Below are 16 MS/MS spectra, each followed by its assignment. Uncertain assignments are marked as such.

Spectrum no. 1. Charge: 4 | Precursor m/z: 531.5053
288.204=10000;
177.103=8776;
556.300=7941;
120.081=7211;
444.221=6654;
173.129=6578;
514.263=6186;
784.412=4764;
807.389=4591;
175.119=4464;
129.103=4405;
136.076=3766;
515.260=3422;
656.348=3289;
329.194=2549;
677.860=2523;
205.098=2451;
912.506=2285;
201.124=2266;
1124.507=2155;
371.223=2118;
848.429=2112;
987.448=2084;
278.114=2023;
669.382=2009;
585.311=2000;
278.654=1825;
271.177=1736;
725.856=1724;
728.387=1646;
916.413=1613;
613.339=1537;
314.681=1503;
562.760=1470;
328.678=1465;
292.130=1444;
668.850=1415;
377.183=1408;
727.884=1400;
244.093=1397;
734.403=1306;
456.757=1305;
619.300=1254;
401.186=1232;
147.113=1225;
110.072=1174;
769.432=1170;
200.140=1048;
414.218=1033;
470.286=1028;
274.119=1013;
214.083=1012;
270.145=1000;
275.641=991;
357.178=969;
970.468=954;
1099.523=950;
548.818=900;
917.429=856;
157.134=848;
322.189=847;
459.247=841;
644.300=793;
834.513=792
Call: [Acetyl]-QSGLKLDQDY[Phospho]LRQS[Phospho]IR selected as M+1, 0.80 or [Acetyl]-QS[Phospho]GLKLDQDY[Phospho]LRQSIR selected as M+1, 0.10 or something else, 0.10
Ions assigned (top candidate): {"136.076": "Y immonium", "175.119": "y1", "270.145": "b5-NH3²⁺", "271.177": "y2-NH3", "278.654": "b5²⁺", "288.204": "y2", "292.130": "y4²⁺", "357.178": "internal-LDQ", "456.757": "b8²⁺", "514.263": "b9²⁺", "556.300": "b5", "669.382": "b6", "784.412": "b7", "912.506": "b8"}

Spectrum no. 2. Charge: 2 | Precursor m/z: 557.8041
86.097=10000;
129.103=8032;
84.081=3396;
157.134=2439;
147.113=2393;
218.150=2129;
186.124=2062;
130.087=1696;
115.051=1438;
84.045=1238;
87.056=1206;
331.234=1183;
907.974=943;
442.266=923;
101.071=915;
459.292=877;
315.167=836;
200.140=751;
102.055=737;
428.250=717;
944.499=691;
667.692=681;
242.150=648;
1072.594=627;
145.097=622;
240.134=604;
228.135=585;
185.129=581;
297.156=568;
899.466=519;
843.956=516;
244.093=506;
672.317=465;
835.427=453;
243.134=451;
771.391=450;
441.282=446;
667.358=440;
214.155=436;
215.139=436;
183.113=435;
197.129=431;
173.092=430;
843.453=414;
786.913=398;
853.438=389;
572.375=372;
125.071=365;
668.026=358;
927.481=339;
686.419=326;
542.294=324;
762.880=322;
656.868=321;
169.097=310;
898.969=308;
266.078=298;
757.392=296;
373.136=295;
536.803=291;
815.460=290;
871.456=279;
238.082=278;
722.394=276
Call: [Acetyl]-KEENIQIAK, 0.90
Ions assigned: {"84.045": "E-H2O immonium", "84.081": "K-NH3 immonium", "86.097": "L/I immonium", "87.056": "N immonium", "101.071": "Q immonium", "102.055": "E immonium", "129.103": "y1-H2O", "130.087": "y1-NH3", "147.113": "y1", "200.140": "y2-H2O", "218.150": "y2", "331.234": "y3", "373.136": "internal-EEN", "441.282": "y4-H2O", "442.266": "y4-NH3", "459.292": "y4", "572.375": "y5", "686.419": "y6", "815.460": "y7", "927.481": "y8-NH3", "944.499": "y8"}

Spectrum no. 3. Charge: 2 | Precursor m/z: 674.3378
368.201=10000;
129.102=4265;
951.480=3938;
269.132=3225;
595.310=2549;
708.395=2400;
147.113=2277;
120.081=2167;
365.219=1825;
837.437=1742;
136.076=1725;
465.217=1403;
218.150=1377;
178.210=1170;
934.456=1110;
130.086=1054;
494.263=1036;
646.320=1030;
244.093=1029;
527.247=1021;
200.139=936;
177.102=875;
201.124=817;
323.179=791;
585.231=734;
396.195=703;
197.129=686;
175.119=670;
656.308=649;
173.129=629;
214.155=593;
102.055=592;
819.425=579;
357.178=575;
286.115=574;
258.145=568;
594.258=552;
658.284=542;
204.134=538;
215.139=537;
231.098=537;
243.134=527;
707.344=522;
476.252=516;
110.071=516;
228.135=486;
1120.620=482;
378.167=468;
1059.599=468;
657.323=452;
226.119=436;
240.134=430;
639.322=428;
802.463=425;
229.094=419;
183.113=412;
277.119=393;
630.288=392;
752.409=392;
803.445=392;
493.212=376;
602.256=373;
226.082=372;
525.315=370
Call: none found

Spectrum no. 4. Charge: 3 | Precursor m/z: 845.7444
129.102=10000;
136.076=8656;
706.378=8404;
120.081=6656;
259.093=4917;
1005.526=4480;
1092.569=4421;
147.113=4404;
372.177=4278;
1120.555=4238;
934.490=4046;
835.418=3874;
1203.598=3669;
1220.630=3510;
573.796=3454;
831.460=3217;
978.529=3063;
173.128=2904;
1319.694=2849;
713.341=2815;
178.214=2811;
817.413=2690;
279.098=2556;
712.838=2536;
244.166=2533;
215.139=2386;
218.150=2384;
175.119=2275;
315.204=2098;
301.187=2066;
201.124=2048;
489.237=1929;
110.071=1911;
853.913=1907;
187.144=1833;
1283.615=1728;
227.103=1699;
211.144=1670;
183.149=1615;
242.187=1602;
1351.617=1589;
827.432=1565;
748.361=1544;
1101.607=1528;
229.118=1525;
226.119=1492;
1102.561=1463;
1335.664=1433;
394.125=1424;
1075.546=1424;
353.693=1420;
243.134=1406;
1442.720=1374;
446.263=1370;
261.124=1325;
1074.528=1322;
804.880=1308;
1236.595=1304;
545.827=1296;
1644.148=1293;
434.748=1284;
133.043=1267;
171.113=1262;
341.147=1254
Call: no confident match

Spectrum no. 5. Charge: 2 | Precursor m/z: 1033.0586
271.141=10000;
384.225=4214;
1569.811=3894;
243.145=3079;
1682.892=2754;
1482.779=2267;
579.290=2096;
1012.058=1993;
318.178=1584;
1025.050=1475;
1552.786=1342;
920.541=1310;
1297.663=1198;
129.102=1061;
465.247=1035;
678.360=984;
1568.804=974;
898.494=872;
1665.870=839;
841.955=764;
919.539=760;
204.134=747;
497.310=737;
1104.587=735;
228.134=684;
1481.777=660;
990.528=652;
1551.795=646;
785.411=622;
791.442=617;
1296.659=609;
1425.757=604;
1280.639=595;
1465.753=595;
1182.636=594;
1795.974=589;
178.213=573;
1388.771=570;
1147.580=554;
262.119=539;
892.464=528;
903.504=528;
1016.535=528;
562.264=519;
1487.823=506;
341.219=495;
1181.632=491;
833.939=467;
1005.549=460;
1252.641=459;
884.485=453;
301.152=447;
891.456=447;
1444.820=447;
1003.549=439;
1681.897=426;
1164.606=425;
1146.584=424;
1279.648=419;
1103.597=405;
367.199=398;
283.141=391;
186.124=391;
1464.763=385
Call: [Acetyl]-GGIILSGKDFDKLVNFNGK selected as M+1, 0.90 or [Acetyl]-GGIILSGKDFDKLVN[Deamidated]FNGK, 0.05
Ions assigned (top candidate): {"129.102": "y1-H2O", "186.124": "y2-H2O", "204.134": "y2", "301.152": "y3-NH3", "318.178": "y3", "465.247": "y4", "562.264": "y5-NH3", "579.290": "y5", "678.360": "y6", "791.442": "y7", "919.539": "y8", "920.541": "y8+i", "1164.606": "y10-NH3", "1181.632": "y10", "1182.636": "y10+i", "1296.659": "y11", "1297.663": "y11+i", "1464.763": "y13-NH3", "1465.753": "y13-NH3+i", "1481.777": "y13", "1482.779": "y13+i", "1551.795": "y14-NH3", "1552.786": "y14-NH3+i", "1568.804": "y14", "1569.811": "y14+i", "1681.897": "y15", "1682.892": "y15+i"}

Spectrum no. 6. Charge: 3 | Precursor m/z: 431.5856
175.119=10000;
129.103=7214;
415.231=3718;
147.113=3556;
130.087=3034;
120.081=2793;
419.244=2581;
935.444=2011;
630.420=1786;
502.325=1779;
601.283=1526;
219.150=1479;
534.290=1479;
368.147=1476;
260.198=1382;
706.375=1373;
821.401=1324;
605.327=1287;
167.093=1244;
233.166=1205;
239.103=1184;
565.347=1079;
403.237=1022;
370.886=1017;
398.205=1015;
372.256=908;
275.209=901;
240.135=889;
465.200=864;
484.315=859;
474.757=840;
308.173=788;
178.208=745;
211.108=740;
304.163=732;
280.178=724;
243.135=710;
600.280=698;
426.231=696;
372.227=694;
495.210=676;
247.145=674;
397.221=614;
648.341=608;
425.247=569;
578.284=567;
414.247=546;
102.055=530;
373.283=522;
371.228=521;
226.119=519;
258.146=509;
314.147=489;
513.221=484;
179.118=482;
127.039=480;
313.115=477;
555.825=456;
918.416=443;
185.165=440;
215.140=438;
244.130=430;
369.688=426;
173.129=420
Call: [Acetyl]-KSYIKEIEIK, 0.98
Ions assigned: {"102.055": "E immonium", "129.103": "y1-H2O", "130.087": "y1-NH3", "147.113": "y1", "211.108": "b3²⁺", "240.135": "b2-H2O", "258.146": "b2", "260.198": "y2", "371.228": "y3-H2O", "484.315": "y4-H2O", "502.325": "y4", "534.290": "b4"}

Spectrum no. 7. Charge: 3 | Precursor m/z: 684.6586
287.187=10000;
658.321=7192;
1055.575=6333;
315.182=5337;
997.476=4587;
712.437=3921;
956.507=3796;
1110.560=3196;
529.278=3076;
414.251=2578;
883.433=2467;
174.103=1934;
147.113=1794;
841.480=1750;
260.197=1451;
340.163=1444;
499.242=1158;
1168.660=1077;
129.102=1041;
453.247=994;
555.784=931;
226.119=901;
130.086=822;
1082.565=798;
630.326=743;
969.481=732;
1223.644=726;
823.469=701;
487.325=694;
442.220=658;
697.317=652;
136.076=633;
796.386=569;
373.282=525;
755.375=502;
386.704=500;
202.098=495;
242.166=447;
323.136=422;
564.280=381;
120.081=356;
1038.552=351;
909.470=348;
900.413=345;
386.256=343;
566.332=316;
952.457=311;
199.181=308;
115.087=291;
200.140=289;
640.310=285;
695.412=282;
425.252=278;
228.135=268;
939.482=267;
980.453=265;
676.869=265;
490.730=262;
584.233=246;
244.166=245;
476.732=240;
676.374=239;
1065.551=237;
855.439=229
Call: no peptide assigned

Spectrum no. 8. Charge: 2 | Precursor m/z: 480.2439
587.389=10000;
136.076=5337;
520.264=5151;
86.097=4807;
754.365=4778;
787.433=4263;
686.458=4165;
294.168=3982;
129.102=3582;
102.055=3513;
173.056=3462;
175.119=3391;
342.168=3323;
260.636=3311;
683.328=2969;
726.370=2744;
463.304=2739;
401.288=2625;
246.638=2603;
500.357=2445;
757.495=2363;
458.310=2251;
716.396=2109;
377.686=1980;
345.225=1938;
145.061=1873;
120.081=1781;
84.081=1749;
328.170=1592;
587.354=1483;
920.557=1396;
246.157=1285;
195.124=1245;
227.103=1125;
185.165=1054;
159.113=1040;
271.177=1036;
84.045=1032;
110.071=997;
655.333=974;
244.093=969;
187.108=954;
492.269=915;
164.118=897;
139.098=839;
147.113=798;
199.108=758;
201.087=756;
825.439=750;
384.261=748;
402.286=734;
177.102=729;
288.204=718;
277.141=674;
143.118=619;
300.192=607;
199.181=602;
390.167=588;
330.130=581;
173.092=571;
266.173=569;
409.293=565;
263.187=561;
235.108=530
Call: [Acetyl]-EAEEIVAR selected as M+1, 0.90
Ions assigned: {"84.045": "E-H2O immonium", "86.097": "L/I immonium", "102.055": "E immonium", "175.119": "y1", "246.157": "y2", "330.130": "internal-AEE", "345.225": "y3", "458.310": "y4", "587.354": "y5", "716.396": "y6", "787.433": "y7"}

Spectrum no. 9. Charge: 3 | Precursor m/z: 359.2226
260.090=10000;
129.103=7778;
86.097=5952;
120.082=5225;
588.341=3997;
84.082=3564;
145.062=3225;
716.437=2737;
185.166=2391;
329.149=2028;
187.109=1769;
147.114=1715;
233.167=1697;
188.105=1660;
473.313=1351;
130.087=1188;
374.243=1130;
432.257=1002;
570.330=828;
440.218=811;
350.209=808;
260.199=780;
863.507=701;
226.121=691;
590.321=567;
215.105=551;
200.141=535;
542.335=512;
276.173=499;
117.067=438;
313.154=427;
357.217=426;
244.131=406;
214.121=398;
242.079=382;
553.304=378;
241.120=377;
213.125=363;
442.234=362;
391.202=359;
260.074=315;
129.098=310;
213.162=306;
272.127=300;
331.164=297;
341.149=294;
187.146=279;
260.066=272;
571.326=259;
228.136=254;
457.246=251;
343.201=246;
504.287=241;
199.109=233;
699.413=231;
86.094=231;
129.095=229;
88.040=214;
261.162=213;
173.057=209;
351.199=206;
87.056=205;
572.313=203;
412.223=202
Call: no peptide assigned

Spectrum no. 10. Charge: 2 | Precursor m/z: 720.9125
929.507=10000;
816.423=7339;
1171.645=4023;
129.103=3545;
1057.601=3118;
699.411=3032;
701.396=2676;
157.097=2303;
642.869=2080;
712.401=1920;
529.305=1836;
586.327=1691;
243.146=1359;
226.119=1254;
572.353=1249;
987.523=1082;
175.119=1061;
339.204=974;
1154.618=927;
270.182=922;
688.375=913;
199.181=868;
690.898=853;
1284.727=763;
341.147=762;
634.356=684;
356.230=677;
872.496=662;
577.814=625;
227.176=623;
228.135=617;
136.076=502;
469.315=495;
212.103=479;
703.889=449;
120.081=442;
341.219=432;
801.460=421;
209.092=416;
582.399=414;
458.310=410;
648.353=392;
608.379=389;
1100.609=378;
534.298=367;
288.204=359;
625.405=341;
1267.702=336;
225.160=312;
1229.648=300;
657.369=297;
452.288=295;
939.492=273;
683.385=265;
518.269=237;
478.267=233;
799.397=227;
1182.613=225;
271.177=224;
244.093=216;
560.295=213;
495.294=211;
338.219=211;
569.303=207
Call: [Acetyl]-ILNKLDENGIIR selected as M+1, 0.90
Ions assigned: {"175.119": "y1", "199.181": "internal-II-CO", "227.176": "internal-II", "228.135": "internal-LN", "243.146": "internal-NK", "244.093": "internal-EN", "271.177": "y2-NH3", "288.204": "y2", "356.230": "internal-LNK", "458.310": "y4", "469.315": "internal-LNKL", "529.305": "y9²⁺", "572.353": "y5", "577.814": "y10-NH3²⁺", "586.327": "y10²⁺", "634.356": "y11-NH3²⁺", "642.869": "y11²⁺", "683.385": "y6-H2O", "701.396": "y6", "799.397": "y7-NH3", "816.423": "y7", "929.507": "y8", "1057.601": "y9", "1154.618": "y10-NH3", "1171.645": "y10", "1267.702": "y11-NH3", "1284.727": "y11"}

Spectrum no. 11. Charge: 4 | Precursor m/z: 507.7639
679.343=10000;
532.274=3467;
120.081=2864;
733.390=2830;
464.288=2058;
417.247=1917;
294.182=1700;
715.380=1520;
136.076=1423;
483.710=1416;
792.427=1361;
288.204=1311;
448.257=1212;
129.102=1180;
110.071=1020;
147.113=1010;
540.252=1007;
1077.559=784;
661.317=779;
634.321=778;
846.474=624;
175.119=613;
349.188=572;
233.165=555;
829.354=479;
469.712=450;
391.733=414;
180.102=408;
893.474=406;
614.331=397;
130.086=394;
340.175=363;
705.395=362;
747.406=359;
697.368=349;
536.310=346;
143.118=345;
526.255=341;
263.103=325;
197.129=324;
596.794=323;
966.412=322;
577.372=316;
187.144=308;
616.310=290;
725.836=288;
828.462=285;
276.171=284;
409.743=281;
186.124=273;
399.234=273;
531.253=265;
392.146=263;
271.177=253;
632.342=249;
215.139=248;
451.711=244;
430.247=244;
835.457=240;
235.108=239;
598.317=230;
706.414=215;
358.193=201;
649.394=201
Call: LM[Oxidation]HTNSEHLIEEIGIFK selected as M+1, 0.99
Ions assigned: {"110.071": "H immonium", "120.081": "F immonium", "129.102": "y1-H2O", "130.086": "y1-NH3", "147.113": "y1", "197.129": "b2-CH4SO", "276.171": "y2-H2O", "294.182": "y2", "464.288": "y4", "483.710": "b8²⁺", "540.252": "b9²⁺", "577.372": "y5", "596.794": "b10²⁺", "661.317": "b11²⁺", "706.414": "y6", "725.836": "b12²⁺", "829.354": "b7", "835.457": "y7", "966.412": "b8"}

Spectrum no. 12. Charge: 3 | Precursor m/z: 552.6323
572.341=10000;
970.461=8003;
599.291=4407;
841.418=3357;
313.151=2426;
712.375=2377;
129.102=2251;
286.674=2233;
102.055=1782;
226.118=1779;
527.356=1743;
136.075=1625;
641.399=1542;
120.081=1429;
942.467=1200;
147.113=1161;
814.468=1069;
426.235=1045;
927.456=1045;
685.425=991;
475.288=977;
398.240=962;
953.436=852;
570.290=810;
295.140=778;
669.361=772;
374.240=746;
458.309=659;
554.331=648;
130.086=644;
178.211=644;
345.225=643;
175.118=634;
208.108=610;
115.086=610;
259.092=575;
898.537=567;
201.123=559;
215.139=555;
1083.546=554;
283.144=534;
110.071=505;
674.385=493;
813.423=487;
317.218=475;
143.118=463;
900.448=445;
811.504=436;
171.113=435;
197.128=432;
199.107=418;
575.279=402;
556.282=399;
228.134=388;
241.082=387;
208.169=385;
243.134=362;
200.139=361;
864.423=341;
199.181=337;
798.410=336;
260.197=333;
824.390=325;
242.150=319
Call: [Acetyl]-AN[Deamidated]RVDLEEIPTNIK selected as M+1, 0.90
Ions assigned: {"102.055": "E immonium", "129.102": "y1-H2O", "130.086": "y1-NH3", "147.113": "y1", "171.113": "internal-PT-CO", "199.107": "internal-PT", "200.139": "internal-NI-CO", "215.139": "internal-LE-CO", "228.134": "internal-NI", "241.082": "internal-EE-H2O", "243.134": "internal-LE", "259.092": "internal-EE", "260.197": "y2", "286.674": "y5²⁺", "295.140": "internal-PTN-H2O", "313.151": "internal-PTN", "374.240": "y3", "426.235": "internal-IPTN", "475.288": "y4", "554.331": "y5-H2O", "572.341": "y5", "599.291": "b5", "685.425": "y6", "712.375": "b6", "814.468": "y7", "824.390": "b7-NH3", "841.418": "b7", "942.467": "a8", "953.436": "b8-NH3", "970.461": "b8", "1083.546": "b9"}

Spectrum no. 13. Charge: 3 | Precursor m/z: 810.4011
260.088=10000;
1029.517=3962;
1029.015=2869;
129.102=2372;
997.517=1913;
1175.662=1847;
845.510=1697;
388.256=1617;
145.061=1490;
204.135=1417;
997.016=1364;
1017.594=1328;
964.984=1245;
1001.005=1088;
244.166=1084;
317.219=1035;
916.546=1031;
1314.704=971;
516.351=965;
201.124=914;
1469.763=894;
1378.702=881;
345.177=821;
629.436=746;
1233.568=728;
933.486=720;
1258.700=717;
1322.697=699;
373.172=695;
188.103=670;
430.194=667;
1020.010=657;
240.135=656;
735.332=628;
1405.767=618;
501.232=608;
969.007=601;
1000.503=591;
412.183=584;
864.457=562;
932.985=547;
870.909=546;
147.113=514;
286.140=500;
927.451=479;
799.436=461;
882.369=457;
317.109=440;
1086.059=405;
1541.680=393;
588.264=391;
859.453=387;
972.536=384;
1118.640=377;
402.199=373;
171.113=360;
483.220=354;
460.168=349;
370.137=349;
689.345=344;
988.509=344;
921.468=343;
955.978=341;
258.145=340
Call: SGDLGASDEKFM[Oxidation]GTTASELKAIGK, 0.99
Ions assigned: {"129.102": "y1-H2O", "145.061": "b2", "147.113": "y1", "171.113": "internal-LG", "204.135": "y2", "240.135": "internal-EK-H2O", "258.145": "internal-EK", "260.088": "b3", "286.140": "internal-GDL", "317.219": "y3", "345.177": "a4", "373.172": "b4", "388.256": "y4", "402.199": "a5", "412.183": "b5-H2O", "430.194": "b5", "483.220": "b6-H2O", "501.232": "b6", "516.351": "y5", "588.264": "b7", "629.436": "y6", "799.436": "y15²⁺", "845.510": "y8", "916.546": "y9", "921.468": "y17²⁺", "932.985": "y18-CH4SO²⁺", "933.486": "y18-CH4SO²⁺+i", "955.978": "y18-H2O²⁺", "964.984": "y18²⁺", "997.016": "y20-CH4SO²⁺", "997.517": "y20-CH4SO²⁺+i", "1000.503": "y19²⁺", "1001.005": "y19²⁺+i", "1017.594": "y10", "1020.010": "y20-H2O²⁺", "1029.015": "y20²⁺", "1029.517": "y20²⁺+i", "1118.640": "y11", "1175.662": "y12", "1258.700": "y13-CH4SO", "1322.697": "y13", "1405.767": "y14-CH4SO", "1469.763": "y14"}

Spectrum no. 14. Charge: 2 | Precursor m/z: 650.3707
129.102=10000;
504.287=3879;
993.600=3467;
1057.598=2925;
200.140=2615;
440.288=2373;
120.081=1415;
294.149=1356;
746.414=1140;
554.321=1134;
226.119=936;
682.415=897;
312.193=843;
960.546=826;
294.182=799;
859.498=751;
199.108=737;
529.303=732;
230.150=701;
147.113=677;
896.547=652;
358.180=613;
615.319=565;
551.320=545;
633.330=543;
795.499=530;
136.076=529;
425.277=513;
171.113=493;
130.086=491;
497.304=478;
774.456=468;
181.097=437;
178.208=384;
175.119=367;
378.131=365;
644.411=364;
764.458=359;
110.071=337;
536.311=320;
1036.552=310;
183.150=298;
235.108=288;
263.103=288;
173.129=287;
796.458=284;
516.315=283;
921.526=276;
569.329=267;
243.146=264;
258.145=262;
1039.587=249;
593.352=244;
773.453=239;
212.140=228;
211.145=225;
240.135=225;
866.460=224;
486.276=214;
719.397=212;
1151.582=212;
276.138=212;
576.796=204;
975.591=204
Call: [Acetyl]-AKPTILEPIM[Oxidation]K selected as M+1, 0.90
Ions assigned: {"129.102": "y1-H2O", "130.086": "y1-NH3", "147.113": "y1", "230.150": "y2-CH4SO", "276.138": "y2-H2O", "294.149": "y2", "294.182": "internal-PTI-H2O", "312.193": "internal-PTI", "358.180": "internal-PIM[Oxidation]", "425.277": "internal-PTIL", "440.288": "y4-CH4SO", "486.276": "y4-H2O", "497.304": "y9-CH4SO²⁺", "504.287": "y4", "529.303": "y9²⁺", "536.311": "b5-NH3", "554.321": "internal-PTILE", "569.329": "y5-CH4SO", "593.352": "y10²⁺", "615.319": "y5-H2O", "633.330": "y5", "682.415": "y6-CH4SO", "746.414": "y6", "795.499": "y7-CH4SO", "859.498": "y7", "896.547": "y8-CH4SO", "960.546": "y8", "993.600": "y9-CH4SO", "1039.587": "y9-H2O", "1057.598": "y9"}

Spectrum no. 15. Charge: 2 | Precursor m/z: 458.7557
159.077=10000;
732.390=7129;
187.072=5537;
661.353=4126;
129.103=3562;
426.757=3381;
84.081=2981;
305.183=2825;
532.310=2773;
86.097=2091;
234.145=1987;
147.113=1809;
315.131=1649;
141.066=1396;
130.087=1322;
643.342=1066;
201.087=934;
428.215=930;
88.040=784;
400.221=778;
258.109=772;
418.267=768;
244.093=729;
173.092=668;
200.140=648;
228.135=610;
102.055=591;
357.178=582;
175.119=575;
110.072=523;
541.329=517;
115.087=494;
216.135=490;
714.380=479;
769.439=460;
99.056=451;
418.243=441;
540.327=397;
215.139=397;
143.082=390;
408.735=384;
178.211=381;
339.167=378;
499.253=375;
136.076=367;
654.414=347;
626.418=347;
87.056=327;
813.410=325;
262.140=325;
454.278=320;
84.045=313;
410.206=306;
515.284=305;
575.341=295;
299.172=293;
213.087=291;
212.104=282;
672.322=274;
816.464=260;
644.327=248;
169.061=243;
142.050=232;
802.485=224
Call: unidentified

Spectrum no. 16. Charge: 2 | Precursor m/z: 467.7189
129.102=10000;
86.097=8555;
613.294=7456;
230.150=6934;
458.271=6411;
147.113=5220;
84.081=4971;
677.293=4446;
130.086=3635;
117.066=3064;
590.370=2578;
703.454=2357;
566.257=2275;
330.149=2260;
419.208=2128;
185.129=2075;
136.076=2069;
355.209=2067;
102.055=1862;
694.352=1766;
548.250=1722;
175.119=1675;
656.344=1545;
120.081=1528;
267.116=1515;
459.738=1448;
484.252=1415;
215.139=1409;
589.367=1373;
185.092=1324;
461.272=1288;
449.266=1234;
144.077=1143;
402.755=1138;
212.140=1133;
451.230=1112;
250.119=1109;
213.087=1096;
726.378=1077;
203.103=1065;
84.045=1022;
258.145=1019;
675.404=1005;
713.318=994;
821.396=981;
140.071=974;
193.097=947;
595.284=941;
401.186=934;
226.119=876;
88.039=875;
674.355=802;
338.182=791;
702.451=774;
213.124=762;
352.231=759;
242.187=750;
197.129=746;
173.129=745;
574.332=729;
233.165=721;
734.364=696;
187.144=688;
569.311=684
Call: unknown

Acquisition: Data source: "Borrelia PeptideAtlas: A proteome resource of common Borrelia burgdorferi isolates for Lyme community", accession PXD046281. Source species: Borreliella burgdorferi.